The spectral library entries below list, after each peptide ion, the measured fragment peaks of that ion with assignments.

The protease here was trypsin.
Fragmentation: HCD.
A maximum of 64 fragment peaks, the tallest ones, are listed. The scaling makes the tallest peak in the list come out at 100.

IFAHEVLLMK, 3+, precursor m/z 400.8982
(144.069,2) (144.081,99) (147.113,26)[y1] (170.060,8) (171.092,21)
(175.119,19) (181.108,2) (182.060,15) (187.144,5) (191.118,5)
(192.076,4) (197.071,2) (209.103,12) (215.139,4) (225.102,4)
(227.175,2) (229.118,5) (233.164,7)[a2] (253.097,10) (260.142,2)[y2-H2O]
(267.109,9) (273.120,3) (275.106,7) (278.153,19)[y2] (290.145,9)
(312.631,2) (325.129,4) (338.147,7)[internal-AHE] (342.204,5)[internal-EVL] (356.172,12)[internal-FAH]
(366.178,6)[internal-HEV] (391.239,6)[y3] (435.249,39)[y7^2+] (437.215,5)[internal-AHEV] (455.285,2)[internal-EVLL]
(470.767,9)[y8^2+] (471.267,9)[y8^2+ isotope] (479.259,9)[internal-HEVL] (485.216,10)[internal-FAHE] (488.293,2)
(504.322,5)[y4] (505.277,4) (533.246,27) (544.300,12)[y9^2+] (550.296,7)
(551.308,2) (573.287,2) (584.282,11) (592.346,10) (598.298,4)[b5]
(603.393,7)[y5] (604.283,40) (604.376,3) (625.236,2) (642.263,13)
(652.351,2) (659.289,100) (663.386,6) (669.376,4)[a6] (697.364,19)[b6]
(723.393,2) (732.431,14)[y6] (810.454,11)[b7] (869.496,5)[y7]
Probability: 99%

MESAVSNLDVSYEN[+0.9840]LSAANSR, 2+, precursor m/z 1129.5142
(164.962,10) (262.151,22)[y2] (376.195,28)[y3] (401.150,27)[b4-H2O] (419.161,21)[b4]
(536.493,18) (605.296,29)[y6] (718.381,88)[y7] (833.407,36)[y8] (834.692,18)
(962.466,25)[y9] (1125.520,30)[y10] (1212.546,86)[y11] (1311.616,20)[y12] (1425.613,25)[b13]
(1426.645,100)[y13] (1539.736,27)[y14] (1654.778,33) (1740.833,61)[y16] (1741.782,34)
(2278.788,26)
Probability: 99%

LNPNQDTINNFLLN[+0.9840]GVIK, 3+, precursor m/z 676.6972
(147.113,20)[y1] (183.113,23) (199.180,4) (200.139,11)[a2] (201.123,4)
(211.108,19)[b2-NH3] (212.066,4) (212.102,21)[internal-NP] (216.123,13) (227.103,11)
(228.134,46)[b2] (229.094,14)[internal-NN] (231.061,8) (234.123,9) (260.197,30)[y2]
(261.158,4)[internal-FL] (272.124,18)[internal-N[+0.9840]GV] (286.140,9)[internal-LN[+0.9840]G] (312.157,8) (340.159,25)[internal-PNQ]
(357.213,12) (376.163,9)[internal-NNF] (385.208,27)[internal-LN[+0.9840]GV] (416.231,6) (416.285,45)[y4]
(438.164,8) (455.189,46)[internal-PNQD] (463.228,14) (470.297,10) (498.294,13)
(513.315,20) (521.199,8) (522.742,13) (531.314,64)[y5] (538.225,21)
(556.236,18)[internal-PNQDT] (566.357,5) (567.289,10)[b5] (573.359,8) (644.398,100)[y6]
(651.310,12) (652.297,4) (665.426,5) (669.316,14)[internal-PNQDTI] (686.450,8)
(748.335,8) (749.324,8) (757.482,85)[y7] (765.354,16)[b7-H2O] (766.336,21)[b7-NH3]
(783.367,28)[b7] (799.529,9) (879.427,9)[b8-NH3] (880.384,13) (896.445,7)[b8]
(897.413,20) (904.554,22)[y8] (928.588,5) (1018.603,14)[y9] (1019.592,9)
(1025.627,31) (1044.484,8) (1115.610,12)[y10-NH3] (1132.632,23)[y10]
Probability: 99%

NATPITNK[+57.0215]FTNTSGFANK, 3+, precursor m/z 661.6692
(147.112,7)[y1] (158.092,10)[a2] (159.076,4) (169.061,4)[b2-NH3] (181.096,2)
(183.149,60) (183.165,2) (186.087,19)[b2] (186.123,3) (211.144,29)
(226.119,3) (237.134,3) (238.119,3) (244.130,3)[y2-NH3] (253.080,2)
(261.155,7)[y2] (287.135,11)[b3] (312.191,3)[internal-TPI] (332.194,10)[y3] (340.149,2)
(340.187,13) (397.207,4) (439.258,3) (479.262,2)[y4] (498.256,8)
(536.282,3)[y5] (539.331,2) (574.799,3) (583.800,100) (599.306,11)
(621.800,2)[b11-NH3^2+] (623.318,9)[y6] (629.810,3) (653.829,10) (724.365,7)[y7]
(726.229,2) (726.359,2) (727.397,3) (728.343,22) (735.362,3)[y13-NH3^2+]
(743.869,10)[y13^2+] (744.373,11)[y13^2+ isotope] (754.355,3) (758.417,2)[internal-PITNK[+57.0215]F] (800.404,3)[y14^2+]
(827.412,39) (838.404,10)[y8] (840.428,3)[y15-NH3^2+] (848.934,17)[y15^2+] (849.440,22)[y15^2+ isotope]
(860.459,8) (899.963,4) (909.447,2) (937.483,3) (938.445,12)
(956.455,94) (973.525,2) (974.551,3) (1069.541,33) (1086.533,11)[y10]
(1166.601,24) (1271.620,3)[y11] (1385.709,2) (1486.718,3)[y13]
Probability: 90%